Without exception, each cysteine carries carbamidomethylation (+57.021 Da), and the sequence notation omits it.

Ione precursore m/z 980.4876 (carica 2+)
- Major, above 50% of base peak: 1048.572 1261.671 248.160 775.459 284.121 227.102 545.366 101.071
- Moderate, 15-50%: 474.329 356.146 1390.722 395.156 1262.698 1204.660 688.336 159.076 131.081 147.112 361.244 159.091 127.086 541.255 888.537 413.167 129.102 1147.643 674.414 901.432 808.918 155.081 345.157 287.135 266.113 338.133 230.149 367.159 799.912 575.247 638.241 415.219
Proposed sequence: SAQGPEEGGVCITEALITK (very strong, 99%)
Calculated monoisotopic mass: 1958.9619 Da
Precursor error: -0.6 ppm
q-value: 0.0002
Measured neutral mass: 1958.961 Da
Stretches of unproven order: S1-A2, P5-E6
Marked peaks: 101.07 is imm Q; 127.09 is GP-CO internal; 129.10 is y1-H2O; 131.08 is a2; 147.11 is y1; 155.08 is GP internal; 159.08 is b2; 227.10 is PE internal; 230.15 is y2-H2O; 248.16 is y2; 287.14 is b3; 338.13 is PEE-H2O internal; 356.15 is PEE internal; 361.24 is y3; 413.17 is GPEE internal; 415.22 is ITEA internal; 474.33 is y4; 545.37 is y5; 674.41 is y6; 775.46 is y7; 799.91 is y15-H2O++; 808.92 is y15++; 888.54 is y8; 1048.57 is y9; 1147.64 is y10; 1204.66 is y11; 1261.67 is y12; 1390.72 is y13

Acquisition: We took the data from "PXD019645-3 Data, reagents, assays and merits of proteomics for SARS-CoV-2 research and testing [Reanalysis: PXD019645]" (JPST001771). Experimental condition: material: cells. The digesting enzyme was trypsin. Note that the instrument was Orbitrap Fusion Lumos.